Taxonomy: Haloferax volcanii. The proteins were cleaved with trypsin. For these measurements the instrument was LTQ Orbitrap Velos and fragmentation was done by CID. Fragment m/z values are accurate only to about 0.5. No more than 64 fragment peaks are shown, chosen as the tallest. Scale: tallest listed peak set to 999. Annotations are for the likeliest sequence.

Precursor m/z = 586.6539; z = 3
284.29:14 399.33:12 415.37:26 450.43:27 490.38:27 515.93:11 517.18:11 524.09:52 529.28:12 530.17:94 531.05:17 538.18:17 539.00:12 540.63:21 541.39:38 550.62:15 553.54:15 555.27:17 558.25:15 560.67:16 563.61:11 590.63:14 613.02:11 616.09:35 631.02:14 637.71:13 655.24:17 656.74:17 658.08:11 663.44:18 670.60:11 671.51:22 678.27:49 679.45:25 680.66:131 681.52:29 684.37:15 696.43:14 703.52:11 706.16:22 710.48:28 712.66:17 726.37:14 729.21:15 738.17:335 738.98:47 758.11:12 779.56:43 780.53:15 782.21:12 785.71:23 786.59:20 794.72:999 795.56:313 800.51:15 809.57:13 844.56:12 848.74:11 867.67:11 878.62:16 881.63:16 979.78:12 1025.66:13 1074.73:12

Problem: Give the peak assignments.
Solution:
- 794.72: y14^2
- 738.17: y13^2
- 680.66: y12^2
- 530.17: y14^3
- 779.56: y7
- 616.09: y11^2
- 490.38: b9^2
- 450.43: y4
- 785.71: y14-18^2
- 671.51: y12-18^2
- 780.53: y7 13C

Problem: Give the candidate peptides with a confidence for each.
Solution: AVLDERPVVTDITMAK - 99%

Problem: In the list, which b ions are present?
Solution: b9.

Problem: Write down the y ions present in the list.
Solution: y4, y7, y11, y12, y13 and y14.

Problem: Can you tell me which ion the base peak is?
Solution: The signal at m/z 794.72 is annotated y14^2: the last 14 residues (LDERPVVTDITMAK), charge 2+.